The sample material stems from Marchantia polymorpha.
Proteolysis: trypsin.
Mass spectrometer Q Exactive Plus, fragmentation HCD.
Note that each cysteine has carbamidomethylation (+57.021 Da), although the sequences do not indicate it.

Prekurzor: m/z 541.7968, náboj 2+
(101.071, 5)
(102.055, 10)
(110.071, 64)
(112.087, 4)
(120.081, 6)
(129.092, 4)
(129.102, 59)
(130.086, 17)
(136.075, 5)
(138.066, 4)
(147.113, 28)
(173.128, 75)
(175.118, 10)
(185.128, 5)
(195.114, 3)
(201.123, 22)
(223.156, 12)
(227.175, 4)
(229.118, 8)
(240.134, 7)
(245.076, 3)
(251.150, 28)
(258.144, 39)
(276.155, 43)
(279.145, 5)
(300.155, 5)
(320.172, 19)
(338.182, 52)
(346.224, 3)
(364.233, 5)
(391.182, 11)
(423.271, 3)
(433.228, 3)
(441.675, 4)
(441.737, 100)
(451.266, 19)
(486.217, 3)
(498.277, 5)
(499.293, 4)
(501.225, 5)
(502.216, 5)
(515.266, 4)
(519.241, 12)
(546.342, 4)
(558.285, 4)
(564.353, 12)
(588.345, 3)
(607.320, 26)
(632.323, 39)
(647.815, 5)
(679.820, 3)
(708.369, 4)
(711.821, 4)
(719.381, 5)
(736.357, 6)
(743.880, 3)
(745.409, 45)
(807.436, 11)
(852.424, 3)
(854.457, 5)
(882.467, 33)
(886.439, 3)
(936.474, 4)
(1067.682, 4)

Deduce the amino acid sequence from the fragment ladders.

Precursor at m/z 541.7968 and 2+, hence neutral mass 1081.579 Da.

y series, C-terminal residue first, counted from water plus a proton (19.018):
y1 147.113: +128.095 = K
y2 276.155: +129.042 = E
y3 391.182: +115.027 = D
y4 519.241: +128.059 = Q
y5 632.323: +113.082 = L/I
y6 745.409: +113.086 = L/I
y7 882.467: +137.058 = H
Subtract the last y ion from the whole peptide (MH+): 200.12 = maybe L/I + S, or T + V; order not shown

b series, read from the N-terminus, beginning at a proton (1.007):
b2 201.123: +200.116 = maybe L/I + S, or T + V; order not shown
b3 338.182: +137.059 = H
b4 451.266: +113.084 = L/I
b5 564.353: +113.087 = L/I
b7 807.436: +243.083 = maybe D + Q, or E + N, or G + W; order not shown
b8 936.474: +129.038 = E
From: last b ion; to: whole peptide (MH+ - H2O); difference: 128.10 = K

Together the steps give [200.116]HLLQDEK, with each open stretch written as its mass. Read L as L or I.

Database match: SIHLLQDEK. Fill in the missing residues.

200.116 = SI (calculated 200.116)
The whole peptide comes to 1081.577 Da, against 1081.579 measured.

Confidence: confident, 99%
Ion assignments: 147.113 = y1 +K, 276.155 = y2 +E, 391.182 = y3 +D, 519.241 = y4 +Q, 632.323 = y5 +L, 745.409 = y6 +L, 882.467 = y7 +H, 441.737 = y7^2, 498.277 = y8^2 +I, 201.123 = b2 +SI, 338.182 = b3 +H, 451.266 = b4 +L, 564.353 = b5 +L, 807.436 = b7 +QD, 936.474 = b8 +E, 129.102 = y1-H2O, 130.086 = y1-NH3, 258.144 = y2-H2O, 501.225 = y4-H2O, 502.216 = y4-NH3, 433.228 = y7-NH3^2, 320.172 = b3-H2O, 546.342 = b5-H2O, 173.128 = a2, 423.271 = a4, 223.156 = internal-IH-CO, 227.175 = internal-LL, 245.076 = internal-DE, 251.150 = internal-IH, 364.233 = internal-IHL, 486.217 = internal-LQDE, 101.071 = immonium Q, 102.055 = immonium E, 110.071 = immonium H